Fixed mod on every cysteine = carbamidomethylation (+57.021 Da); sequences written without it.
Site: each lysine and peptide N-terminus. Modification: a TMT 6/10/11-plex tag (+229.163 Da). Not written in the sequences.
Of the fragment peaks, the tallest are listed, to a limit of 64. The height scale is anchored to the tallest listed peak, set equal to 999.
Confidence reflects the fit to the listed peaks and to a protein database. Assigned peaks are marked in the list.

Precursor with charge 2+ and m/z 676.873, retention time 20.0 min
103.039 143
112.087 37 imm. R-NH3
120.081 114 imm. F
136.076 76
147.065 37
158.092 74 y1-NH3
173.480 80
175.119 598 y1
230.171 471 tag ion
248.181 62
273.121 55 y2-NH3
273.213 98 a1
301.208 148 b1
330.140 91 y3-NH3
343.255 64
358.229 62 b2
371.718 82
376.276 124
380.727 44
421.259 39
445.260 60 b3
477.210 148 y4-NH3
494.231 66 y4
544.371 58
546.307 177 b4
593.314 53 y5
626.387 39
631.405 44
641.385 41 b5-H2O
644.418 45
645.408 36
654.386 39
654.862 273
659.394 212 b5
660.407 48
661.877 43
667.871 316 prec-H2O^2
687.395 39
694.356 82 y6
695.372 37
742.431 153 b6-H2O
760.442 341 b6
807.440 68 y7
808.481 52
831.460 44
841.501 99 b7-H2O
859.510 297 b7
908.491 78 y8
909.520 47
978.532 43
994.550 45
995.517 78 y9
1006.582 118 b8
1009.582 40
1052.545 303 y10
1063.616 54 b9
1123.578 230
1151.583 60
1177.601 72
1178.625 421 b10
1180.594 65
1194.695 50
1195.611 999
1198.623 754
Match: AGSTITVFGDR (99%)
Chemical formula: C56[13C]4H98N15[15N]O19
Share of listed intensity explained: 55%
Bonds covered: 10 of 10
Species: Chlamydomonas reinhardtii
Residues whose order the peaks leave open: none

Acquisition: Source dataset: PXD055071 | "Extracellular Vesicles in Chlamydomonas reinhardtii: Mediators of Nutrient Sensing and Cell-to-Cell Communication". The origin of the sample is Chlamydomonas reinhardtii. Experimental condition: material: extracellular vesicles from culture medium. The protein sample was treated with trypsin for digestion. Fragmentation: HCD; instrument: Orbitrap Fusion.